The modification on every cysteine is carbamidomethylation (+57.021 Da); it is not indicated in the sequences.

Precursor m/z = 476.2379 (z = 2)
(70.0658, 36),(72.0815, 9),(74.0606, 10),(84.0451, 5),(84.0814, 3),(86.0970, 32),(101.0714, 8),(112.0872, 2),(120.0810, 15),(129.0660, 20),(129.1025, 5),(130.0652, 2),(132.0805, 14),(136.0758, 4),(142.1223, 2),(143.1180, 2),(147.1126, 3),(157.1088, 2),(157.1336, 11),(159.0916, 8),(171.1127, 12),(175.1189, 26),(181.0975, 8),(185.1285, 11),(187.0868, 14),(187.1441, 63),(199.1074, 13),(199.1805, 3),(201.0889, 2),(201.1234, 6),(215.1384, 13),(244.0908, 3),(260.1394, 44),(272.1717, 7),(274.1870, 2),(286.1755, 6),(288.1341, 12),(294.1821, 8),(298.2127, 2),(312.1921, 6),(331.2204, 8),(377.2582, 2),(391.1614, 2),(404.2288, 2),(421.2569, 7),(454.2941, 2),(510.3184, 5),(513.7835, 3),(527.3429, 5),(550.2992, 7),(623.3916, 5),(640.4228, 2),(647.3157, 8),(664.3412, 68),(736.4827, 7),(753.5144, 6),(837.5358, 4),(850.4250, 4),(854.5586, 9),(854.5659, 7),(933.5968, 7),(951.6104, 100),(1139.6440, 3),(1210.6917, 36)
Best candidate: TWNEFVR 0.99
Molecular formula: C44H62N12O12
Calculated mass: 950.4610 Da
Explained intensity: 30%
Bonds covered: 6 of 6
Protein match: NmrA-like domain-containing protein (BJF96_g10301, A0AA44W7I1)
Position in protein: 213-219
Precursor neutral mass: 950.461 Da
Ions assigned:
* 175.1189 = y(1)
* 274.1870 = y(2)
* 421.2569 = y(3)
* 550.2992 = y(4)
* 664.3412 = y(5)
* 850.4250 = y(6)
* 288.1341 = b(2)
* 157.1088 = y(1)-H2O
* 404.2288 = y(3)-NH3
* 647.3157 = y(5)-NH3
* 74.0606 = a(1)
* 260.1394 = a(2)
* 391.1614 = internal-NEF
* 72.0815 = V immonium
* 84.0451 = E-H2O immonium
* 112.0872 = R-NH3 immonium
* 120.0810 = F immonium
* 159.0916 = W immonium

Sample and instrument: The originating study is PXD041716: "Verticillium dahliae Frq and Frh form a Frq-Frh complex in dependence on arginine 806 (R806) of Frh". The sample under study is from Verticillium dahliae JR2. Sample conditions: strain: JR2; material: mycelium; medium: simulated xylem medium; time: 2 days; extract: GFP pull-down eluate. The enzyme used for digestion was trypsin. The mass spectrometer was Q Exactive HF. Fragment m/z values are singly charged equivalents where a charge could be assigned, and as recorded otherwise.